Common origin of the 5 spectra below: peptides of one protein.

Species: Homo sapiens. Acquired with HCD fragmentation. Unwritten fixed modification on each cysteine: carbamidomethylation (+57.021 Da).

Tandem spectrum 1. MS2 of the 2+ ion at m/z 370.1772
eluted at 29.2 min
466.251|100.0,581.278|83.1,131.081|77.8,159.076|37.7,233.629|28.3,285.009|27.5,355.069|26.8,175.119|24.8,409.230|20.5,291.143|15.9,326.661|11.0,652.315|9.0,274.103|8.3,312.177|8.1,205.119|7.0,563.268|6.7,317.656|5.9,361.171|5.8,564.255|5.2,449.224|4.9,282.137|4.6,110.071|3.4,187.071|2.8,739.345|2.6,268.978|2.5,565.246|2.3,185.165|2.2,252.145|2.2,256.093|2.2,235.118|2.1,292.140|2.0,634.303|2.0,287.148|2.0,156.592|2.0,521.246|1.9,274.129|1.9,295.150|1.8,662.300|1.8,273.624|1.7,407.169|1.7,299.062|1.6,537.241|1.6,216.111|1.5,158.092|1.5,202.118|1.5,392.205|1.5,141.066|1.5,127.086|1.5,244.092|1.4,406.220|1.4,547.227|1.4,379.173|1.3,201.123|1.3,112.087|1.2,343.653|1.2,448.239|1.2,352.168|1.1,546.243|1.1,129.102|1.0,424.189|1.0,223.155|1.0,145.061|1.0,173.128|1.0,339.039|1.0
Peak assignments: 175.119: y1, 312.177: y2, 409.230: y3, 466.251: y4, 233.629: y4^2+, 581.278: y5, 291.143: y5^2+, 652.315: y6, 326.661: y6^2+, 159.076: b2, 274.103: b3, 158.092: y1-17, 295.150: y2-17, 392.205: y3-17, 448.239: y4-18, 449.224: y4-17, 563.268: y5-18, 564.255: y5-17, 282.137: y5-18^2+, 634.303: y6-18, 317.656: y6-18^2+, 141.066: b2-18, 256.093: b3-18, 547.227: b6-18, 131.081: a2, 361.171: precursor-18^2+, 739.345: precursor, 187.071: int. AD, 235.118: int. PH, 244.092: int. ADG, 292.140: int. GPH, 407.169: int. DGPH, 110.071: imm H, 112.087: imm R-17
Proposed sequence: SADGPHR, confident, 99%

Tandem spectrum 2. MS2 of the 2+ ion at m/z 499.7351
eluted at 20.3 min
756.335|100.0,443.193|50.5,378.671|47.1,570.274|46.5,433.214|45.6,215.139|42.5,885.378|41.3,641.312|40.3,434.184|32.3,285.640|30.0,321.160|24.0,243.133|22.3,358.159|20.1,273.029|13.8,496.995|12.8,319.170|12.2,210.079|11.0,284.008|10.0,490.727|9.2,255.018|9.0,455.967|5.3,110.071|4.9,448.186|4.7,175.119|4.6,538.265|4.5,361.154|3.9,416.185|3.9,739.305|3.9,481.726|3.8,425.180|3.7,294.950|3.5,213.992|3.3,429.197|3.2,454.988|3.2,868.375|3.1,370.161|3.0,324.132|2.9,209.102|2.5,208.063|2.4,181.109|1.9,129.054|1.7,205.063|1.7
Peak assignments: 175.119: y1, 319.170: y3, 433.214: y4, 570.274: y5, 285.640: y5^2+, 641.312: y6, 321.160: y6^2+, 756.335: y7, 378.671: y7^2+, 885.378: y8, 443.193: y8^2+, 243.133: b2, 358.159: b3, 429.197: b4, 416.185: y4-17, 739.305: y7-17, 370.161: y7-17^2+, 434.184: y8-18^2+, 215.139: a2, 490.727: precursor-18^2+, 181.109: int. AH-28, 209.102: int. AH, 110.071: imm H
Proposed sequence: IEDAHNSGR, confident, 99%

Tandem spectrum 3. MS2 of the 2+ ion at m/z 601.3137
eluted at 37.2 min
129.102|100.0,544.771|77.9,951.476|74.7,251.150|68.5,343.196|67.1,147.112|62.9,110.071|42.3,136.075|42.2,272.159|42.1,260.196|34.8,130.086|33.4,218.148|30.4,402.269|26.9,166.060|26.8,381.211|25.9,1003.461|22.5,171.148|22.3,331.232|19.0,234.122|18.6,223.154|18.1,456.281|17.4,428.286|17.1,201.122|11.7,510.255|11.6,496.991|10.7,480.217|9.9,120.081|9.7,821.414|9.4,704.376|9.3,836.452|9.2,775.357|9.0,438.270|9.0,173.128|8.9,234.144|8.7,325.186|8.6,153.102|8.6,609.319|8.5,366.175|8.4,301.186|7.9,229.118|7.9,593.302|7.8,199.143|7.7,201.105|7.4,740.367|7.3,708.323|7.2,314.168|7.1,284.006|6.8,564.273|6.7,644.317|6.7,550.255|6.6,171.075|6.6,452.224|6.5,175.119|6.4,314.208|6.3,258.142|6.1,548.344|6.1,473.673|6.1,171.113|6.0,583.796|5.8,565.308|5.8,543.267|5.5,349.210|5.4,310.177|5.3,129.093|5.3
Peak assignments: 147.112: y1, 218.148: y2, 381.211: y3, 510.255: y4, 609.319: y5, 836.452: y7, 951.476: y8, 544.771: y9^2+, 251.150: b2, 366.175: b3, 480.217: b4, 593.302: b5, 821.414: b7, 129.102: y1-18, 130.086: y1-17, 201.122: y2-17, 223.154: a2, 452.224: a4, 565.308: a5, 229.118: int. VE, 110.071: imm H, 136.075: imm Y
Proposed sequence: LHDNIVEYAK, confident, 99%

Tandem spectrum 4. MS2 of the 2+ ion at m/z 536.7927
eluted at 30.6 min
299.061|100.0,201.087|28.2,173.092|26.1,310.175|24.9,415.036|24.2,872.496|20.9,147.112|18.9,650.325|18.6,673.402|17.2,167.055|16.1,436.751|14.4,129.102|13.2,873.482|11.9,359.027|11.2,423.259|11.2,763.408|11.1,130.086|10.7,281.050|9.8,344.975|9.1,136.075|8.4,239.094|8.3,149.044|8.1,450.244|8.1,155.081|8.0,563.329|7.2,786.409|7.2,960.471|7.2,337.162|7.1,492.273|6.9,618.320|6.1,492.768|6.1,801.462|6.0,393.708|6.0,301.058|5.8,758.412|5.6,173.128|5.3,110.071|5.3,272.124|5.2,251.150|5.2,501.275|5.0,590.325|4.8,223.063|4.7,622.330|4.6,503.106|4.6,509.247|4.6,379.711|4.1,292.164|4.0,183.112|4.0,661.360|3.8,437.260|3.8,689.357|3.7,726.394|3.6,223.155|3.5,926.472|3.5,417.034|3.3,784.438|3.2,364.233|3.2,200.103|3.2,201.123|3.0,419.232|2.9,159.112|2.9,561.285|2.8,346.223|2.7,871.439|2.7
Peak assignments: 147.112: y1, 310.175: y2, 423.259: y3, 673.402: y5, 801.462: y6, 872.496: y7, 436.751: y7^2+, 501.275: y8^2+, 201.087: b2, 272.124: b3, 650.325: b6, 763.408: b7, 926.472: b8, 129.102: y1-18, 130.086: y1-17, 292.164: y2-18, 784.438: y6-17, 492.273: y8-18^2+, 173.092: a2, 622.330: a6, 200.103: int. AQ, 223.155: int. HI-28, 251.150: int. HI, 337.162: int. AQH, 364.233: int. HII, 450.244: int. AQHI, 110.071: imm H, 136.075: imm Y
Proposed sequence: AEAQHIIYK, confident, 99%

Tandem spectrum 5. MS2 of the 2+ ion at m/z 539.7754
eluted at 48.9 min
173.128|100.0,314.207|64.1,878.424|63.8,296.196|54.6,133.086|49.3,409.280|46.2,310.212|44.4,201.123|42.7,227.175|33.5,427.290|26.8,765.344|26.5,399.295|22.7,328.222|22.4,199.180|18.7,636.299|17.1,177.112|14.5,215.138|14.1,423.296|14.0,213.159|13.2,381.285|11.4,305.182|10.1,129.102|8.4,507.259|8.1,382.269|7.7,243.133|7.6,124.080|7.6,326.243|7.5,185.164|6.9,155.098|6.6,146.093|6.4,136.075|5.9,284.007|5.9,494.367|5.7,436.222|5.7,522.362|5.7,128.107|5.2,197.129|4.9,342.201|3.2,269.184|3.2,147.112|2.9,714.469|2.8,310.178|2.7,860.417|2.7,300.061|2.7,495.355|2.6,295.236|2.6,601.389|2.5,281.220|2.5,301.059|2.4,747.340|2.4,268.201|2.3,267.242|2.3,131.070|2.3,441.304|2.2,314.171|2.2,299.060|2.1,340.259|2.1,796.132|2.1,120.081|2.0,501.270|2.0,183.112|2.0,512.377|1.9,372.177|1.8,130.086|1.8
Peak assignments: 147.112: y1, 305.182: y3, 436.222: y4, 507.259: y5, 636.299: y6, 765.344: y7, 878.424: y8, 201.123: b2, 314.207: b3, 129.102: y1-18, 130.086: y1-17, 747.340: y7-18, 860.417: y8-18, 183.112: b2-18, 296.196: b3-18, 173.128: a2, 185.164: int. VL-28, 213.159: int. VL, 215.138: int. LE-28, 243.133: int. LE, 342.201: int. VLE, 372.177: int. LEE
Proposed sequence: TVLEEAMGTK, confident, 99%

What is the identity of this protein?
Ethanolamine-phosphate phospho-lyase (ETNPPL, Q8TBG4).

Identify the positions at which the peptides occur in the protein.
LHDNIVEYAK (84-93), IEDAHNSGR (197-205), AEAQHIIYK (383-391), SADGPHR (400-406), TVLEEAMGTK (434-443).

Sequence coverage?
9% of the protein: 45 of 499 residues.